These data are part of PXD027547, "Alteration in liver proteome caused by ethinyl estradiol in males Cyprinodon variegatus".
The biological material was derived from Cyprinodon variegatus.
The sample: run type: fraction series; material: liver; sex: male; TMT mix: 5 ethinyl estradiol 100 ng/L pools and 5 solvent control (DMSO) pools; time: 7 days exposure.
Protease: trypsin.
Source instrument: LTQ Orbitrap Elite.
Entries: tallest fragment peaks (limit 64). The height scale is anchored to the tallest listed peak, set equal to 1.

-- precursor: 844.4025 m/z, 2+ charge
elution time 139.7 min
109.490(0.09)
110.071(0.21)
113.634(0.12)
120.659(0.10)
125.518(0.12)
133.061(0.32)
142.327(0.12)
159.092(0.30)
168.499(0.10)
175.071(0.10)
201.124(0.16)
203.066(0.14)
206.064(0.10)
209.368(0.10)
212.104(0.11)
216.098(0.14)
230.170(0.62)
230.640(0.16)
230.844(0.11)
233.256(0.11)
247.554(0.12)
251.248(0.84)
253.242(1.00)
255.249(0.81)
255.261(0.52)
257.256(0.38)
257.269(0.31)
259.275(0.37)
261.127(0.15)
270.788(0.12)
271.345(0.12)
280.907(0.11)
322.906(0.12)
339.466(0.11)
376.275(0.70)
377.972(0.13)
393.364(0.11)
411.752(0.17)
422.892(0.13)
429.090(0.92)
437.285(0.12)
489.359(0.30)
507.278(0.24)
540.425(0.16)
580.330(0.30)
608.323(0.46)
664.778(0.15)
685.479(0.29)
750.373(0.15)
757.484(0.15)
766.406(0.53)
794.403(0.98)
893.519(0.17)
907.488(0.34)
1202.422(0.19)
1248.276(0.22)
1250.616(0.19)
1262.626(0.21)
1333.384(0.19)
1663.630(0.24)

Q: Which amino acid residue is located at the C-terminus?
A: Asparagine, symbol N.

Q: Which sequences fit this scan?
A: (+229.16)-YNTWIQNTMSSN [very high, 99%]

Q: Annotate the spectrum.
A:
- y1, 133.061
- immonium W, 159.092
- y2-NH3, 203.066
- tag ion, 230.170
- b2, 507.278
- a3, 580.330
- b3, 608.323
- a4, 766.406
- b4, 794.403
- b5, 907.488

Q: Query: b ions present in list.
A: b2, b3, b4 and b5.

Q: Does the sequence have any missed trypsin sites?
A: None were missed.